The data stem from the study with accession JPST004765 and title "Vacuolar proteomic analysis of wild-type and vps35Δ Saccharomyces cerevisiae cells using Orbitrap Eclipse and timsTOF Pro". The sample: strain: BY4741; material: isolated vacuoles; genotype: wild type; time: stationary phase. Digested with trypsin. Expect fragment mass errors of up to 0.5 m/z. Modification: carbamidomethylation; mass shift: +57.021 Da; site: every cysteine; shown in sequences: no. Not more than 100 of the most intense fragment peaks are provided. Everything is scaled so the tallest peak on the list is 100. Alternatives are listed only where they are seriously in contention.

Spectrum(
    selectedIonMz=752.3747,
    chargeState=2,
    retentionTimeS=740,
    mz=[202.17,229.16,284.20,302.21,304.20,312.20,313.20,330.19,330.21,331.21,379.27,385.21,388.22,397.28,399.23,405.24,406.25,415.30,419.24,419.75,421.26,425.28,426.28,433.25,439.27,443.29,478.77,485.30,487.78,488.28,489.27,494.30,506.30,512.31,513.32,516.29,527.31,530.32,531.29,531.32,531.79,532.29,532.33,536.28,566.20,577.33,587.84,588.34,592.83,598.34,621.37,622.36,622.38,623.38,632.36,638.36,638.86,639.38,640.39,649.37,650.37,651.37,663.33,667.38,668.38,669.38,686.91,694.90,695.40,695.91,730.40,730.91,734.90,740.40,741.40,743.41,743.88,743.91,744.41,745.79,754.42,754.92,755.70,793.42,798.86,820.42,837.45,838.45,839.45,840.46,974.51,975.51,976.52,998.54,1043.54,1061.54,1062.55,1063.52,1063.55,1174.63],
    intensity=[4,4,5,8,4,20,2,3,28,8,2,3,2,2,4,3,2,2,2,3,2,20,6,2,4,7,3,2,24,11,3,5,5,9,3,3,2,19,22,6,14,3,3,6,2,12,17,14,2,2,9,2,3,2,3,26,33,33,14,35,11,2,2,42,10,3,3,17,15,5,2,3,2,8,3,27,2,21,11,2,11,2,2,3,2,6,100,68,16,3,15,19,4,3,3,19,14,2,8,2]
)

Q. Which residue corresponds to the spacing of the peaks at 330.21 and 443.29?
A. Observed 113.08, residue mass 113.08, matched to leucine or isoleucine (L/I).

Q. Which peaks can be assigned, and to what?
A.
229.16 b2
302.21 a3
304.20 y2
312.20 b3-H2O
330.21 b3
405.24 y3
415.30 a4
425.28 b4-H2O
443.29 b4
487.78 y8++
506.30 y4
512.31 b5-H2O
530.32 b5
531.29 y9++
577.33 y5
587.84 y10++
638.36 y11++
639.38 a6
649.37 b6-H2O
650.37 b6-H2O iso1
667.38 b6
668.38 b6 iso1
694.90 y12++
740.40 y6
741.40 y6 iso1
743.41 precursor-H2O++
820.42 y7-NH3
837.45 y7
838.45 y7 iso1
974.51 y8
998.54 b9
1043.54 y9-H2O
1061.54 y9
1062.55 y9 iso1
1174.63 y10

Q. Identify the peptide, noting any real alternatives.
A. DLTISHPYATTER (secure, 99%)